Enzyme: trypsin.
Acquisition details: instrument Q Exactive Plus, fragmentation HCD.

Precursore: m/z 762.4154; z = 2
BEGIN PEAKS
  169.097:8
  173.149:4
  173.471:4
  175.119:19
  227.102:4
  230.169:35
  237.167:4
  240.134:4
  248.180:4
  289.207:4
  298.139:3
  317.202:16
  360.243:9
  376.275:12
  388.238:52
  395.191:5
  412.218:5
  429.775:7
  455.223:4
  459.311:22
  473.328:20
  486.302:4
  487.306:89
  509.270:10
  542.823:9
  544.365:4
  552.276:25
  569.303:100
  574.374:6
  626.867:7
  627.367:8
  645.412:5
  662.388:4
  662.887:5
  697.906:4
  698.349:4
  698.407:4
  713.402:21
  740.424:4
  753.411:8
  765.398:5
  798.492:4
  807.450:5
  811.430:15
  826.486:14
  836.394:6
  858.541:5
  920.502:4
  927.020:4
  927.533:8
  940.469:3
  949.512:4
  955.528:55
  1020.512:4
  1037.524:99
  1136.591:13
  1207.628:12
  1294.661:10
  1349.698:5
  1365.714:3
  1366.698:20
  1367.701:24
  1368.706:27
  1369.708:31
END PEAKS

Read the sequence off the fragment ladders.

The neutral mass is 1522.816 Da for the 2+ precursor at m/z 762.4154.

y series from the C-terminal end, starting value H2O + H+ (19.018):
y1 175.119: +156.101 = R
y(n) 569.303: +394.184 = residues left unassigned
y(n) 698.349: +129.046 = E
y(n) 811.430: +113.081 = L/I
y(n) 940.469: +129.039 = E
y(n) 1037.524: +97.055 = P
y(n) 1136.591: +99.067 = V
y(n) 1207.628: +71.037 = A
Beyond the last y ion, up to the whole peptide (MH+): 316.20 = S with the terminal +229.16

The b ions, taken from the N-terminus, build up from a proton (1.007):
b1 317.202: +316.195 = S with the terminal +229.16
b2 388.238: +71.036 = A
b3 487.306: +99.068 = V
b5 713.402: +226.096 = a gap consistent with E + P
b6 826.486: +113.084 = L/I
b7 955.528: +129.042 = E

Together the steps give (tmt)-SAVPELE[gap 394.184]R, with each open stretch written as its mass. I and L are not distinguished.

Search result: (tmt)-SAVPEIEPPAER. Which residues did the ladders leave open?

394.184 = PPAE (calculated 394.185)
Total: 1522.819 Da calculated, 1522.816 Da from the precursor.

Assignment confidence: 99%
Ions assigned: {"y_1+": 175.12, "y_5+": 569.30, "y_6+": 698.35, "y_7+": 811.43, "y_8+": 940.47, "y_9+": 1037.52, "y_10+": 1136.59, "y_11+": 1207.63, "b_1+": 317.20, "b_2+": 388.24, "b_3+": 487.31, "b_5+": 713.40, "b_6+": 826.49, "b_7+": 955.53, "y_4-NH3+": 455.22, "y_5-NH3+": 552.28, "a_1+": 289.21, "a_2+": 360.24, "a_3+": 459.31, "a_6+": 798.49, "a_7+": 927.53, "parent-H2O++": 753.41, "int. PA": 169.10, "int. PE": 227.10, "int. PAE": 298.14, "int. EPPA": 395.19, "tag ion": 230.17}
Likely co-fragmented peptide: (tmt)-YAATEIAPTK(tmt), 2+, precursor 761.95. Ions: y_1+ 376.28, y_3+ 574.37, y_4+ 645.41, b_5+ 765.40, b_7+ 949.51